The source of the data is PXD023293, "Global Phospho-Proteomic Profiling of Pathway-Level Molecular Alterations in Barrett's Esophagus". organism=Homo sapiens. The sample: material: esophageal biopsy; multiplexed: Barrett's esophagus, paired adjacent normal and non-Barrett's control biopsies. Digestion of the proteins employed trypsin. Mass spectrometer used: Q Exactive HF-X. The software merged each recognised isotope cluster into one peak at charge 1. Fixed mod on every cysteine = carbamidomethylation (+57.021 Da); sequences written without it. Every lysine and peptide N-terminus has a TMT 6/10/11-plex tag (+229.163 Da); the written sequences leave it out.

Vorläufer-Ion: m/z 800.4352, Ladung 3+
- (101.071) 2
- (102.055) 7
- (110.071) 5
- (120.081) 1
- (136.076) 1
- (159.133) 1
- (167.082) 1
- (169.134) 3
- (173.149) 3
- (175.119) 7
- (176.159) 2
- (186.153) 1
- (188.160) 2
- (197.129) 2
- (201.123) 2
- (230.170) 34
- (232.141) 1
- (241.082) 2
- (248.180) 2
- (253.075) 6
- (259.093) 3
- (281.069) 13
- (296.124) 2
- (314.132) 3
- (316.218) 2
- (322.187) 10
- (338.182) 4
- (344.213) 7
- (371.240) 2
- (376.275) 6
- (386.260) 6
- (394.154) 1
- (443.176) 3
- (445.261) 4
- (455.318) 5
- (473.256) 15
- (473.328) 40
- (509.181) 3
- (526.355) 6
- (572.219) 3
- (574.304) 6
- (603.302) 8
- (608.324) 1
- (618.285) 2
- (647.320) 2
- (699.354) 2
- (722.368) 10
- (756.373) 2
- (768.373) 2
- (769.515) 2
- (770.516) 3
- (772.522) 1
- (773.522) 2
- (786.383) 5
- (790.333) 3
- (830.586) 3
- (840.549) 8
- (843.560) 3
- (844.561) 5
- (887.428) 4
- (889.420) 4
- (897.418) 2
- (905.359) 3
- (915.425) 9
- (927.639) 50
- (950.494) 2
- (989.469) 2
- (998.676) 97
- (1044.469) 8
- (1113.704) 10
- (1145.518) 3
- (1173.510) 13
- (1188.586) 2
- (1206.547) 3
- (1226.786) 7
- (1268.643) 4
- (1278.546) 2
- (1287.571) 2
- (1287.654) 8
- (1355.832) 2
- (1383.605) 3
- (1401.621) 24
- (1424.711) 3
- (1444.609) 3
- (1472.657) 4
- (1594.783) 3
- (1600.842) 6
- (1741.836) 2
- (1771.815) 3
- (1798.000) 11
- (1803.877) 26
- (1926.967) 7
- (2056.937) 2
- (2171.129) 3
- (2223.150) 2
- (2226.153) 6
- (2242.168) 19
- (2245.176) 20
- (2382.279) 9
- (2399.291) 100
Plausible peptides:
#1 NEEPSEEEIDAPKPK (prob. 99%)
Molecular formula: C96[13C]12H174N21[15N]3O36
Mass error: +0.1 ppm
Organism: Homo sapiens
Measured neutral mass: 2398.284 Da
Ions assigned:
- imm(E), 102.055
- whole tag, 230.170
- EE-H2O internal, 241.082
- EE internal, 259.093
- EPS-H2O internal, 296.124
- EPS internal, 314.132
- a1, 316.218
- b1, 344.213
- y1, 376.275
- EEPS internal, 443.176
- a2, 445.261
- y2-H2O, 455.318
- b2, 473.256
- y2, 473.328
- APK internal, 526.355
- PSEEE internal, 572.219
- a3, 574.304
- b4, 699.354
- b5-H2O, 768.373
- b5, 786.383
- y3, 830.586
- a6, 887.428
- b6-H2O, 897.418
- b6, 915.425
- y4, 927.639
- y5, 998.676
- b7, 1044.469
- y6, 1113.704
- a8, 1145.518
- b8, 1173.510
- y7, 1226.786
- y8, 1355.832
- b10-H2O, 1383.605
- b10, 1401.621
- b11, 1472.657
- y12, 1798.000
- b13, 1926.967
- precursor, 2399.291